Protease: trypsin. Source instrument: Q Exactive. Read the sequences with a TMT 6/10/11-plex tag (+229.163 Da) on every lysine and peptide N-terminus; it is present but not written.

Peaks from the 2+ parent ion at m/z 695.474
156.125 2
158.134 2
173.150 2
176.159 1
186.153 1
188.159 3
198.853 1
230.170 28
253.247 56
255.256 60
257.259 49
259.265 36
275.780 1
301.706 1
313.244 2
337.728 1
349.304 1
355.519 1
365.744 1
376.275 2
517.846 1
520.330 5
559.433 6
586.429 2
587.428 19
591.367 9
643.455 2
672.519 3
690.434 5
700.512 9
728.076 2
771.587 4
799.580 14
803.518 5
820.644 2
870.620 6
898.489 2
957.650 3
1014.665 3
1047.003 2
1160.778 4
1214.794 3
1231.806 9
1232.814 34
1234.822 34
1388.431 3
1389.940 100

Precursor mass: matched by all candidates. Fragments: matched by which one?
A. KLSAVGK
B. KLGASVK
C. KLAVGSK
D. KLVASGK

Answer: D
Matched b and y ions by option: 7 for A, 6 for B, 8 for C and 11 for D.

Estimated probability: 0.99
Annotation:
ion	m/z
intact tag	230.17
y1	376.28
y3	520.33
a1	559.43
b1	587.43
y4	591.37
a2	672.52
y5	690.43
b2	700.51
a3	771.59
b3	799.58
y6	803.52
b4	870.62
b5	957.65
b6	1014.67
parent	1389.94